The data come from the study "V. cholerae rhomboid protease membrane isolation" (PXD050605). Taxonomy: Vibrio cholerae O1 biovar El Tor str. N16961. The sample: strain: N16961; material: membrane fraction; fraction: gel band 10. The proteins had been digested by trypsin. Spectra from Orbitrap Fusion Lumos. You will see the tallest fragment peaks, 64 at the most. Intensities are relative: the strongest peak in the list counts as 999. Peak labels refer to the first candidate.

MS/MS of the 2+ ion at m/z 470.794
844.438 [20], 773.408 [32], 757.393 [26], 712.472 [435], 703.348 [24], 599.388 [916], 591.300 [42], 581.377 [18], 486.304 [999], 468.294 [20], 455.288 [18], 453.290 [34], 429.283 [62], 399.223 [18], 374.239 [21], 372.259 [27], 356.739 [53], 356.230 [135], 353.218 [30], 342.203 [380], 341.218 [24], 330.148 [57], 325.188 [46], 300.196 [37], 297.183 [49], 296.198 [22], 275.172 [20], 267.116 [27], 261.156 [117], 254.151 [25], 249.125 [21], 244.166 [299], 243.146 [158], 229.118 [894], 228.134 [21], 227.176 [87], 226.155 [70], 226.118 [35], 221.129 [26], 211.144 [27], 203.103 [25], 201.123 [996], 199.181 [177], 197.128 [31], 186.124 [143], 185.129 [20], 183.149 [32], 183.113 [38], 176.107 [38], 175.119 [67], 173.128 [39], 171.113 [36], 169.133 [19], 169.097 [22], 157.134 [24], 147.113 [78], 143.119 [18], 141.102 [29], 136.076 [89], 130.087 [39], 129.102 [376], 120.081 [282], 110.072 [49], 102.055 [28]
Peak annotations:
- 147.113: y1 +K
- 244.166: y2 +P
- 372.259: y3 +K
- 429.283: y4 +G
- 486.304: y5 +G
- 599.388: y6 +L
- 300.196: y6++
- 712.472: y7 +L
- 356.739: y7++
- 229.118: b2 +DL
- 342.203: b3 +L
- 455.288: b4 +L
- 129.102: y1-H2O
- 130.087: y1-NH3
- 226.155: y2-H2O
- 201.123: a2
- 143.119: int LG-CO
- 171.113: int LG
- 186.124: int GK
- 199.181: int LL-CO
- 227.176: int LL
- 228.134: int LGG
- 243.146: int GGK
- 341.218: int LLGG
- 356.230: int LGGK
What it could be:
#1 DLLLGGKPK (confidence 99%)
Chemical formula: C43H77N11O12
Theoretical neutral mass: 939.5753 Da
Intensity explained: 80%
Protein's organism: Vibrio cholerae
Order taken from the database: D1-L2